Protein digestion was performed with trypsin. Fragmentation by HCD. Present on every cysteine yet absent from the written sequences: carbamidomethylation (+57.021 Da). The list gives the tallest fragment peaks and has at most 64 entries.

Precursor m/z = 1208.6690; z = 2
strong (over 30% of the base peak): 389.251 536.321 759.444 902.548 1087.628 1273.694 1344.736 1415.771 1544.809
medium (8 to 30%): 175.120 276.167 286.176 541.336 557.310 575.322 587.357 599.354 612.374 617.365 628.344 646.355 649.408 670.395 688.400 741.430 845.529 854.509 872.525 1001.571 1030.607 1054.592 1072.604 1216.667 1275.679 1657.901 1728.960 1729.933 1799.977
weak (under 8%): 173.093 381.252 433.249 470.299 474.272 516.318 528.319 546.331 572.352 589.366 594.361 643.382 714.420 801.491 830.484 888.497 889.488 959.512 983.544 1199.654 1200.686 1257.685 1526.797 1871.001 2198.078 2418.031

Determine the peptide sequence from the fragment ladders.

For the precursor at m/z 1208.6690 in charge state 2+, the neutral mass is 2415.323 Da.

y ladder (C-terminus first), start = water + proton (19.018):
y1 175.120: +156.102 = R
y2 276.167: +101.047 = T
y3 389.251: +113.084 = L/I
y4 536.321: +147.070 = F
y5 649.408: +113.087 = L/I
y7 845.529: +196.121 = a gap that may be P + V (this step gives no order)
y8 902.548: +57.019 = G
y9 1030.607: +128.059 = Q
y10 1087.628: +57.021 = G
y11 1216.667: +129.039 = E
y12 1273.694: +57.027 = G
y13 1344.736: +71.042 = A
y14 1415.771: +71.035 = A
y15 1544.809: +129.038 = E
y16 1657.901: +113.092 = L/I
y18 1799.977: +142.076 = a gap consistent with A + A
y19 1871.001: +71.024 = A
Gap from the last y ion to MH+: 545.33 = unidentified residues

Beginning at a proton (1.007), read the b ions from the N-terminus:
b2 173.093: +172.086 = a gap that may be A + T (this step gives no order)
b3 286.176: +113.083 = L/I
b5 546.331: +260.155 = a gap that may be F + L/I (this step gives no order)
b6 617.365: +71.034 = A
b7 688.400: +71.035 = A
b8 759.444: +71.044 = A
b9 872.525: +113.081 = L/I
b10 1001.571: +129.046 = E
b11 1072.604: +71.033 = A

Partial sequence: <172.086>L<260.155>AAALEAAGEGQG<196.121>LFLTR. Leu and Ile weigh the same, so both are written L.

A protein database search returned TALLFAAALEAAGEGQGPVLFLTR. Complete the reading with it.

Gap 172.086 -> TA (172.085)
Gap 260.155 -> LF (260.152)
Gap 196.121 -> PV (196.121)
Total: 2415.316 Da calculated, 2415.323 Da from the precursor.

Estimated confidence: near certain
Peak annotations: b2 = 173.093; y1 = 175.120; y2 = 276.167; b3 = 286.176; b4-18 = 381.252; y3 = 389.251; b5-18 = 528.319; y4 = 536.321; b5 = 546.331; b6-18 = 599.354; b6 = 617.365; y12-18^2 = 628.344; y5 = 649.408; b7-18 = 670.395; b7 = 688.400; b8-18 = 741.430; b8 = 759.444; y7 = 845.529; b9-18 = 854.509; b9 = 872.525; y8 = 902.548; b10-18 = 983.544; b10 = 1001.571; y9 = 1030.607; b11-18 = 1054.592; b11 = 1072.604; y10 = 1087.628; precursor-18^2 = 1199.654; y11 = 1216.667; y12 = 1273.694; y13 = 1344.736; y14 = 1415.771; y15-18 = 1526.797; y15 = 1544.809; y16 = 1657.901; y18 = 1799.977; y19 = 1871.001